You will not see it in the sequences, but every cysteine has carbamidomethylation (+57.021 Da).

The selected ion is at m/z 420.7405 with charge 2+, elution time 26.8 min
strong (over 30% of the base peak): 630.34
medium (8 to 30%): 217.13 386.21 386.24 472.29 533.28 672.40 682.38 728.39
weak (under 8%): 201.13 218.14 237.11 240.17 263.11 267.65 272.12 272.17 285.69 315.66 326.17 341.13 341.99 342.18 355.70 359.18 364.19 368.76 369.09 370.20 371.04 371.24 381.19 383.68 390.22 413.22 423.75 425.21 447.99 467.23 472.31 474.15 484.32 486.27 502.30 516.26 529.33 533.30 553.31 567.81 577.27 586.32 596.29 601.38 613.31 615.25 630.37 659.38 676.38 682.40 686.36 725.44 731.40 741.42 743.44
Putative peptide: IPPFPGGR (fairly confident)
Chemical formula: C40H61N11O9 | Calculated mass: 839.4654 Da | Precursor mass error: +1.3 ppm | Matched intensity: 36% | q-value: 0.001
Assigned peaks:
342.18,internal PPF
364.19,y7^2+
386.21,y4
516.26,y5-NH3
533.28,y5
613.31,y6-NH3
630.34,y6

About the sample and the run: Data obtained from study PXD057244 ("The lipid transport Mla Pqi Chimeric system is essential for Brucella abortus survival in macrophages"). Sample from Brucella abortus. The digest was prepared with trypsin. The instrument was timsTOF Pro.